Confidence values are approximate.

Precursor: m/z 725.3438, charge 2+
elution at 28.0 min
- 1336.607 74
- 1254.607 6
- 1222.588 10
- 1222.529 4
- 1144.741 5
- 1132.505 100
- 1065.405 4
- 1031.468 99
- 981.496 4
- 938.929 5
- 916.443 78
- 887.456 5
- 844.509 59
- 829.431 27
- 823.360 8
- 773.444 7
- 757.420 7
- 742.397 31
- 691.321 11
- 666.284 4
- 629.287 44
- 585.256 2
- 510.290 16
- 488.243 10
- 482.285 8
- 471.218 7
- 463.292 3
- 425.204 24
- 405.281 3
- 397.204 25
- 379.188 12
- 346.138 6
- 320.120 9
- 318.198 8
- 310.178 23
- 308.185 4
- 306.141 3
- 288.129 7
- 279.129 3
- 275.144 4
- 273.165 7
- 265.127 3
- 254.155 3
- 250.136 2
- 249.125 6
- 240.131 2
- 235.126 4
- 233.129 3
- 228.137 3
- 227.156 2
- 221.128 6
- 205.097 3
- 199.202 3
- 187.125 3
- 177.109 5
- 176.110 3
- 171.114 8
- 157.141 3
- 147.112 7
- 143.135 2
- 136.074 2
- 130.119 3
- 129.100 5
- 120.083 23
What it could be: {"IGFTDSSIGFDYK": "high"}
Error: -6.4 ppm | Explained intensity: 65% | Bond coverage: 11 of 12 | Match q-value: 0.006
Fragment ions:
147.11  y1+ +K
310.18  y2+ +Y
425.20  y3+ +D
629.29  y5+ +GF
742.40  y6+ +I
829.43  y7+ +S
916.44  y8+ +S
1031.47  y9+ +D
1132.51  y10+ +T
1336.61  y12+ +GF
171.11  b2+ +IG
129.10  y1-H2O+
205.10  internal GF
221.13  internal FT-CO
249.13  internal FT
306.14  internal GFT
320.12  internal GFD
120.08  imm. F
136.07  imm. Y

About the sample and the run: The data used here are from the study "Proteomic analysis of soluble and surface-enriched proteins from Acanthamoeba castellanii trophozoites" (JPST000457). Recorded for this sample: organism: Acanthamoeba castellanii; material: trophozoite cells; method: SDS-PAGE gel bands, nanoESI LC-MS/MS. Proteolysis: trypsin.